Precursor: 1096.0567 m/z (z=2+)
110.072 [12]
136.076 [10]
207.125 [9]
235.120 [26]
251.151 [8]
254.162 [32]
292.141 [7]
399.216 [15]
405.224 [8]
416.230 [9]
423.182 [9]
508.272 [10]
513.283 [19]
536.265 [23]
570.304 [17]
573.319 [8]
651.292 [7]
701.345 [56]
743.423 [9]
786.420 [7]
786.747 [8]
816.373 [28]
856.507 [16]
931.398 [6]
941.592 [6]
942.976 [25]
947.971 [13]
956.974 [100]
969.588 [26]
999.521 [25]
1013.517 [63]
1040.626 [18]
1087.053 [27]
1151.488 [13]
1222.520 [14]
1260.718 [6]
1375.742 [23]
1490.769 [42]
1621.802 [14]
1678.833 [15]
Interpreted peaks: {"y3": 416.23, "y4": 513.28, "y5": 570.30, "y6": 701.35, "y7": 816.37, "y8": 931.40, "y10": 1151.49, "y11": 1222.52, "b2": 254.16, "b5": 573.32, "b7": 743.42, "b8": 856.51, "b9": 969.59, "b10": 1040.63, "b12": 1260.72, "b13": 1375.74, "b14": 1490.77, "b15": 1621.80, "b16": 1678.83, "b18++": 956.97, "b19++": 1013.52, "b3-H2O": 399.22, "b18-H2O++": 947.97, "a9": 941.59, "prec-H2O++": 1087.05, "int. PH-CO": 207.13, "int. PH": 235.12, "int. HI": 251.15, "int. GPH": 292.14, "int. GPHI": 405.22, "int. MGPH": 423.18, "Imm-H": 110.07, "Imm-Y": 136.08}
Best candidate: RPYGVGLLIAGYDDMGPHIF
Reliability: firm, 99%
Alternatives: -
PTMs: none; Theoretical neutral mass: 2190.0932 Da; Matched intensity: 87%; Backbone bonds with an ion: 14 of 19; Source protein: Proteasome subunit alpha type-1 (PSMA1, P25786); Position in protein: 126-145; Protein's organism: Homo sapiens; Precursor neutral mass: 2190.099 Da; Stretches of unproven order: R1-P2, Y3-V5, G6-L7, G11-Y12

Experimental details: The origin of the sample is Homo sapiens. Frag. method: HCD.